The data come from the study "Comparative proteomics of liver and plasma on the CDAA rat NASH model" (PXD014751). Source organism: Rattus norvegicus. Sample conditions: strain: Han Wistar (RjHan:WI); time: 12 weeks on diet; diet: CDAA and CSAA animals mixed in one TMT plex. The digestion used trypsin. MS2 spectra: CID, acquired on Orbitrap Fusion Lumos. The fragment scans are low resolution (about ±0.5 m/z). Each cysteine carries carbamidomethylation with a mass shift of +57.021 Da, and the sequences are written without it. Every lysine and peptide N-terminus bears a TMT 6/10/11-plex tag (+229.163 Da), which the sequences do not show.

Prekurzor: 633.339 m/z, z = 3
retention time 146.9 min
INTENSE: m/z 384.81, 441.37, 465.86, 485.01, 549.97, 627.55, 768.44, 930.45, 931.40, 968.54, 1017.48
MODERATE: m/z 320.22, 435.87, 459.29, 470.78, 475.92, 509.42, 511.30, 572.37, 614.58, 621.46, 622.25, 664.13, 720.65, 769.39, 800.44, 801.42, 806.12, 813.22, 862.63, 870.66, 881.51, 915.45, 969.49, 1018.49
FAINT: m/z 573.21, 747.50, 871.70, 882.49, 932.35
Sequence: APLQELSPSEEEALR
Estimated confidence: very likely, 90%
Other candidates: none
Formula: C79[13C]4H137N20[15N]O29; Calculated monoisotopic mass: 1896.9996 Da; Matched intensity: 75%; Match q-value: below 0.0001; Organism: Rattus norvegicus; Precursor neutral mass: 1896.995 Da
Ions assigned:
m/z 930.45: y8
m/z 465.86: y8++
m/z 1017.48: y9
m/z 509.42: y9++
m/z 511.30: b3
m/z 320.22: b4++
m/z 768.44: b5
m/z 384.81: b5++
m/z 881.51: b6
m/z 441.37: b6++
m/z 968.54: b7
m/z 485.01: b7++
m/z 806.12: b13++
m/z 862.63: b14++
m/z 475.92: b7-H2O++
m/z 621.46: y11-H2O++ or b4-H2O
m/z 627.55: prec-H2O+++
m/z 769.39: b5 13C
m/z 882.49: b6 13C
m/z 931.40: y8 13C
m/z 969.49: b7 13C
m/z 1018.49: y9 13C